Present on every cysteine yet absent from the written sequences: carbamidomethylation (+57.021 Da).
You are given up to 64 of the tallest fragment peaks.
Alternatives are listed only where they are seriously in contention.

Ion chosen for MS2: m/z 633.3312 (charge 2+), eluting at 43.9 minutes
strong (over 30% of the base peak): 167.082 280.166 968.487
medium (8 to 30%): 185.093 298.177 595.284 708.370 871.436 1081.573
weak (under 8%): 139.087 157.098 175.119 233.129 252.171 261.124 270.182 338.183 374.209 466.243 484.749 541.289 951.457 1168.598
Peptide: PSLPYLEQYR (0.99)
Monoisotopic mass: 1264.6452 Da; Error: +2.1 ppm; Intensity explained: 99%; Bond coverage: 9 of 9; Order taken from the database: none
Peaks accounted for: 175.119 (y1) | 338.183 (y2) | 466.243 (y3) | 595.284 (y4) | 708.370 (y5) | 871.436 (y6) | 968.487 (y7) | 484.749 (y7(2+)) | 1081.573 (y8) | 541.289 (y8(2+)) | 1168.598 (y9) | 185.093 (b2) | 298.177 (b3) | 951.457 (y7-NH3) | 167.082 (b2-H2O) | 280.166 (b3-H2O) | 157.098 (a2) | 270.182 (a3) | 233.129 (PY-CO internal) | 261.124 (PY internal) | 374.209 (LPY internal)

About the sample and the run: The sample derives from Homo sapiens. The experiment used HCD for fragmentation.